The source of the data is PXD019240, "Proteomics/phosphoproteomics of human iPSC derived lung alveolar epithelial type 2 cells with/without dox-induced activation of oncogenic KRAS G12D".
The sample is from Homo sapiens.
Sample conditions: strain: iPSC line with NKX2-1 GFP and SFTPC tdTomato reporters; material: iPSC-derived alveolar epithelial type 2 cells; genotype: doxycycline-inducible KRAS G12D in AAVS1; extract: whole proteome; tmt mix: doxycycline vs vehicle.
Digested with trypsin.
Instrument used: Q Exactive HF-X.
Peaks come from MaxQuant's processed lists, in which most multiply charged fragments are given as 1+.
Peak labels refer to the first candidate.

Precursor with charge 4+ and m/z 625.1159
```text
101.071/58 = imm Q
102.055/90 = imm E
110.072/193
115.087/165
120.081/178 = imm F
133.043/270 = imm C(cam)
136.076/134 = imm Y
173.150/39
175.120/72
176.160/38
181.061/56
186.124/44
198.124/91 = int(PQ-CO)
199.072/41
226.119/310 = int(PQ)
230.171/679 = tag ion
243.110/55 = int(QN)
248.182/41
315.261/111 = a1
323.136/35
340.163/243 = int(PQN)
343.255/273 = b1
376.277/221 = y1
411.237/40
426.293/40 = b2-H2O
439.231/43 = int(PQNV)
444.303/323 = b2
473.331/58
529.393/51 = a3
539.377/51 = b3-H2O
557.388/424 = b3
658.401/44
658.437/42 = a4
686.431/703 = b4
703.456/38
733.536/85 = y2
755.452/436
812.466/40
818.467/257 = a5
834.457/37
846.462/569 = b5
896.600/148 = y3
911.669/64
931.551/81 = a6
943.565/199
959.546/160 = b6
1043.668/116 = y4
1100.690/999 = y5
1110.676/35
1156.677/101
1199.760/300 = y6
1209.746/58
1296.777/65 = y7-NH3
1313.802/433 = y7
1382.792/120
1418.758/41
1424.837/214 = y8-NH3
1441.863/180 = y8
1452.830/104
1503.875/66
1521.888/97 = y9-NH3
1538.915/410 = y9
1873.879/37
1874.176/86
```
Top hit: (tmt)-ITLEC(cam)LPQNVGFYK(tmt)K(tmt) [confident]
Precursor mass error: -1.5 ppm; Share of listed intensity explained: 78%; Cleavages seen: 14 of 14; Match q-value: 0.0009; Source protein: Glucosamine 6-phosphate N-acetyltransferase (GNPNAT1, Q96EK6); Residues: 153-167; Taxon: Homo sapiens; Measured neutral mass: 2496.434 Da; Order not fixed by the main ion series: none